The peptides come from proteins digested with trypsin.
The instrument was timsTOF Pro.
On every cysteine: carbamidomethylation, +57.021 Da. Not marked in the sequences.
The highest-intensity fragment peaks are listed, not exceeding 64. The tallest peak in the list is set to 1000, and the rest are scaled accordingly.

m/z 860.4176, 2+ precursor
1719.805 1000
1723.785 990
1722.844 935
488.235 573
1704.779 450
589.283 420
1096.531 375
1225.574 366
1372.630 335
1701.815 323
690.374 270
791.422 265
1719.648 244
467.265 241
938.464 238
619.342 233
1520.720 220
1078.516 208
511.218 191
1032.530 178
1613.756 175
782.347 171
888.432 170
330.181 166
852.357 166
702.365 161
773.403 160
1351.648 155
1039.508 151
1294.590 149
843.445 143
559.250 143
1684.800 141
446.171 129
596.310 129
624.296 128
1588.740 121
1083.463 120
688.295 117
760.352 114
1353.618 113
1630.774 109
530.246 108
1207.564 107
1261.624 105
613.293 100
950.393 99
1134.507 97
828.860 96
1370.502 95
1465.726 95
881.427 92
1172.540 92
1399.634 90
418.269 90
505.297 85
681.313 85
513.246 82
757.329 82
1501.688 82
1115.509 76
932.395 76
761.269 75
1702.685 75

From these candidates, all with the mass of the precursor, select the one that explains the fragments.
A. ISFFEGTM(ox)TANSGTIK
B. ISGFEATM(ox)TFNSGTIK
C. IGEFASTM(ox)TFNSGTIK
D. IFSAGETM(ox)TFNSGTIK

It is A, ISFFEGTM(ox)TANSGTIK.

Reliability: confident, 99%
Assignments: 418.269 is y4; 505.297 is y5; 619.342 is y6; 690.374 is y7; 791.422 is y8; 938.464 is y9; 1039.508 is y10; 1096.531 is y11; 1225.574 is y12; 613.293 is y12++; 1372.630 is y13; 760.352 is y14++; 624.296 is b5; 681.313 is b6; 773.403 is y8-H2O; 1032.530 is y11-CH4SO; 1078.516 is y11-H2O; 1207.564 is y12-H2O; 1501.688 is y14-H2O; 1588.740 is y15-H2O; 330.181 is b3-H2O; 1083.463 is b10-H2O; 596.310 is a5; 511.218 is int(SFFE)